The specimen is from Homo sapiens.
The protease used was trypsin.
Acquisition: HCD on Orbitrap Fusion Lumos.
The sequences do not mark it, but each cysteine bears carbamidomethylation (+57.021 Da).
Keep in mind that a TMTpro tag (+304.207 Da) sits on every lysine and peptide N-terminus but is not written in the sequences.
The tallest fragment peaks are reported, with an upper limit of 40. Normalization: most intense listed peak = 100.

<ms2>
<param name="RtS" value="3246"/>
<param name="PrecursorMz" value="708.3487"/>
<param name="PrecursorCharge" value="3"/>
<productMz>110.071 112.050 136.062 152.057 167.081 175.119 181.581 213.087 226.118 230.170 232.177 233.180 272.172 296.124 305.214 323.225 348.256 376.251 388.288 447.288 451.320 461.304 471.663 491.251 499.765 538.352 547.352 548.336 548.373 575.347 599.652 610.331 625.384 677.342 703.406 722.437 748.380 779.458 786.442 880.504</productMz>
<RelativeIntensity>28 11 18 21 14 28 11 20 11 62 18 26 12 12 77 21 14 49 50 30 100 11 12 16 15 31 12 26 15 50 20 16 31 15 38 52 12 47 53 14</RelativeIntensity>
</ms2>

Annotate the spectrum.
213.087 int PD | 305.214 intact tag | 348.256 a1 | 376.251 b1 | 447.288 b2 | 451.320 y1 | 538.352 y2 | 547.352 a3 | 575.347 b3 | 625.384 y3 | 703.406 b4 | 722.437 y4 | 779.458 y5 | 786.442 b5-H3PO4 | 880.504 y6

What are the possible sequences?
1) AAQQT(ph)PDM(ox)TGPSSK, secure